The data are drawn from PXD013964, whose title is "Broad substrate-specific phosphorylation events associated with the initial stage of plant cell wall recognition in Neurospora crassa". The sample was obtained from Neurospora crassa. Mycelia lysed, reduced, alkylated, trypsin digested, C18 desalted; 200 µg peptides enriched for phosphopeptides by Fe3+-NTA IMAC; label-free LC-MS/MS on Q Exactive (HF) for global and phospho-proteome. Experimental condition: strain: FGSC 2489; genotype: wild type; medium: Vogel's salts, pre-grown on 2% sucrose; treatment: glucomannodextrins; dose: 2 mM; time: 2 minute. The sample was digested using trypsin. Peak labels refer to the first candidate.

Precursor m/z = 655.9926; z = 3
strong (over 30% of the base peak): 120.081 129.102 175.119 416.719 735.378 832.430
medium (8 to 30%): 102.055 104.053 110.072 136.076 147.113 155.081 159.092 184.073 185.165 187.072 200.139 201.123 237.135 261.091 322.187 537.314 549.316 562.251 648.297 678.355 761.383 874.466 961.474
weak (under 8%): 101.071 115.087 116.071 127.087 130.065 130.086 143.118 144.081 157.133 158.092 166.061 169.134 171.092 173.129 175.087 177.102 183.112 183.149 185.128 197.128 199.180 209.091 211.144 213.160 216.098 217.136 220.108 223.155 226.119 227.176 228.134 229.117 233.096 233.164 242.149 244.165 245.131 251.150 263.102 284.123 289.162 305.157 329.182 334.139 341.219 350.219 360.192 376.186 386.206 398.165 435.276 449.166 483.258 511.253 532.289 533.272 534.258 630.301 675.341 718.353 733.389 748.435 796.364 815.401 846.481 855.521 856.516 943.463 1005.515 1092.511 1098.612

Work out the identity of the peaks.
102.055 imm E, 104.053 imm M, 120.081 b3-H2O++, 127.087 internal-PG-CO, 155.081 internal-PG, 158.092 y1-NH3, 175.119 y1, 183.112 b2-NH3, 187.072 internal-GE, 199.180 internal-IL-CO, 200.139 b2, 201.123 internal-DI-CO, 217.136 internal-LM-CO, 227.176 internal-IL, 228.134 internal-NI, 229.117 internal-DI, 233.096 internal-ME-CO, 245.131 internal-LM, 261.091 internal-ME, 263.102 internal-FD, 284.123 internal-EPG, 305.157 y2-NH3, 322.187 y2, 334.139 internal-GEF, 376.186 internal-FDI, 386.206 b4, 398.165 internal-PGEN, 416.719 y7++, 435.276 y3, 449.166 internal-GEFD, 511.253 internal-PGENI, 532.289 y4-NH3, 533.272 b5, 549.316 y4, 648.297 b6, 678.355 y5, 718.353 y6-NH3, 733.389 a7, 735.378 y6, 761.383 b7, 815.401 y7-NH3, 832.430 y7, 874.466 b8, 943.463 y8-H2O, 961.474 y8, 1005.515 b9, 1092.511 y9

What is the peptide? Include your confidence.
AKGEFDILMEPGENIFR (0.99)

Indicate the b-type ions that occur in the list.
b2, b4, b5, b6, b7, b8 and b9.